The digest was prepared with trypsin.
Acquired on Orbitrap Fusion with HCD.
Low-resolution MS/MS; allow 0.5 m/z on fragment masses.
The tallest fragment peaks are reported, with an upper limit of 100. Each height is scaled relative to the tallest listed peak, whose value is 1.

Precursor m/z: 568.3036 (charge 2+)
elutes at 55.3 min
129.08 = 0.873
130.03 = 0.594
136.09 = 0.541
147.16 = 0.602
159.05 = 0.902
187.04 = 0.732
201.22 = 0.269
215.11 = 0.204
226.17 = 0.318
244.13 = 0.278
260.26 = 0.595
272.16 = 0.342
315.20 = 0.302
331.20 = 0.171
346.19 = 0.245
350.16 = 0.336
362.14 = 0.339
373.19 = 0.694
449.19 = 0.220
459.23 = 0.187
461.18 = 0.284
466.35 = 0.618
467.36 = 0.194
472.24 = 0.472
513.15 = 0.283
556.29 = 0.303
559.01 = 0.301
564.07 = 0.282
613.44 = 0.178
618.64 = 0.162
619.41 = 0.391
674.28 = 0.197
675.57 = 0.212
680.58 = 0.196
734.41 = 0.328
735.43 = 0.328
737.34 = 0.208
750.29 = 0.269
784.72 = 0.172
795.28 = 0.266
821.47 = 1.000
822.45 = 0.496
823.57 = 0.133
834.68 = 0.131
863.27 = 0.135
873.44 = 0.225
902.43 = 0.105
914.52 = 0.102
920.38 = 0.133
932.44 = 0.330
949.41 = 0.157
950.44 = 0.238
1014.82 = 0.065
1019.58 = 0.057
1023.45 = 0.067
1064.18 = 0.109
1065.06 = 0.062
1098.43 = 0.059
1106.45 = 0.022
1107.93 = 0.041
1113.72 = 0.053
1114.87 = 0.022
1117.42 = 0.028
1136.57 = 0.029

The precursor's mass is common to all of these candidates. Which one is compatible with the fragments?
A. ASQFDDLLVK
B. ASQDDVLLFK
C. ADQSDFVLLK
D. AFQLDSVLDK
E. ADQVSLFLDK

(C)

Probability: 0.99
Assignments: y1-H2O at 129.08, y1 at 147.16, a2 at 159.05, b2 at 187.04, y2 at 260.26, b3 at 315.20, y3 at 373.19, y4 at 472.24, prec-H2O 2+ at 559.01, y5 at 619.41, y6 at 734.41, y7 at 821.47, y7 iso1 at 822.45, y8 at 949.41